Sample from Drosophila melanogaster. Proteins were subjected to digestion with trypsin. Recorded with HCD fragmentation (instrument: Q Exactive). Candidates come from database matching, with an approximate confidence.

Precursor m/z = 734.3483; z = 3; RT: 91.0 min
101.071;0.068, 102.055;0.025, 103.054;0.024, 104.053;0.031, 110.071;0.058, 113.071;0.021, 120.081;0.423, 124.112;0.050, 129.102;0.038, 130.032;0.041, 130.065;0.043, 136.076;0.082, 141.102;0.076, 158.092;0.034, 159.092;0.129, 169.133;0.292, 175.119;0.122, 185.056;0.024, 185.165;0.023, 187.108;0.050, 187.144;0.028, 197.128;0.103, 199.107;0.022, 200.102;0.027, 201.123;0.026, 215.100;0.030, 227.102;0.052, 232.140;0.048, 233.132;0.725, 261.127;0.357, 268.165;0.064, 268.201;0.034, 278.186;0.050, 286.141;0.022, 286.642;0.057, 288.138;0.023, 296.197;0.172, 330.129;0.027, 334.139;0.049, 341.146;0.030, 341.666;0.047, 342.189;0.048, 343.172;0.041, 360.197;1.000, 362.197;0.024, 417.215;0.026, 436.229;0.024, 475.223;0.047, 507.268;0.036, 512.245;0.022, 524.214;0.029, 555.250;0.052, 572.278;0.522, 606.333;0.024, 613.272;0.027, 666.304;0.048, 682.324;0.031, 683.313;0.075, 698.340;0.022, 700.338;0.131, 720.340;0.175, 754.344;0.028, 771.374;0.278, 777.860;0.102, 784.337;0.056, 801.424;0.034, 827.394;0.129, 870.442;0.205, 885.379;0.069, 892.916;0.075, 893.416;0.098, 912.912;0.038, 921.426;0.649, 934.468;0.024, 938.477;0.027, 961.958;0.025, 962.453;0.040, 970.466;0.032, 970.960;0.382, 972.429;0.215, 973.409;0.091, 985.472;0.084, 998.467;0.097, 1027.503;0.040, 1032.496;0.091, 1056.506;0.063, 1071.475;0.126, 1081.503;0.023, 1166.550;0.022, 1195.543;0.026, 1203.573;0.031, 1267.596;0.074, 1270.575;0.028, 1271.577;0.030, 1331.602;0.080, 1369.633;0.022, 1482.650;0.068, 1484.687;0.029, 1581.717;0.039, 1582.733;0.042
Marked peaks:
175.119 → y1
232.140 → y2
475.223 → y4
572.278 → y5
286.642 → y5(2+)
700.338 → y6
771.374 → y7
870.442 → y8
985.472 → y9
1056.506 → y10
1203.573 → y11
777.860 → y14(2+)
827.394 → y15(2+)
892.916 → y16(2+)
921.426 → y17(2+)
970.960 → y18(2+)
1027.503 → y19(2+)
261.127 → b2
360.197 → b3
417.215 → b4
784.337 → b7
885.379 → b8
998.467 → b9
1331.602 → b12
158.092 → y1-NH3
342.189 → y3-H2O
343.172 → y3-NH3
555.250 → y5-NH3
682.324 → y6-H2O
683.313 → y6-NH3
341.666 → y6-H2O(2+)
754.344 → y7-NH3
912.912 → y17-NH3(2+)
961.958 → y18-H2O(2+)
962.453 → y18-NH3(2+)
197.128 → b2-CH4SO
296.197 → b3-CH4SO
720.340 → b7-CH4SO
934.468 → b9-CH4SO
1267.596 → b12-CH4SO
233.132 → a2
970.466 → a9
200.102 → internal AQ
286.141 → internal ADV
288.138 → internal VGM
334.139 → internal FAD
341.146 → internal QPD
101.071 → Q immonium
104.053 → M immonium
120.081 → F immonium
893.416 → y16(2+)+i
Best hit: M(+15.99)LVGMVDTIFADVAQPDQGR with a sodium ion in place of a proton (+21.982 Da) (unlocalised) - good, 90%
Protein match: rRNA 2'-O-methyltransferase fibrillarin (Fib, Q9W1V3)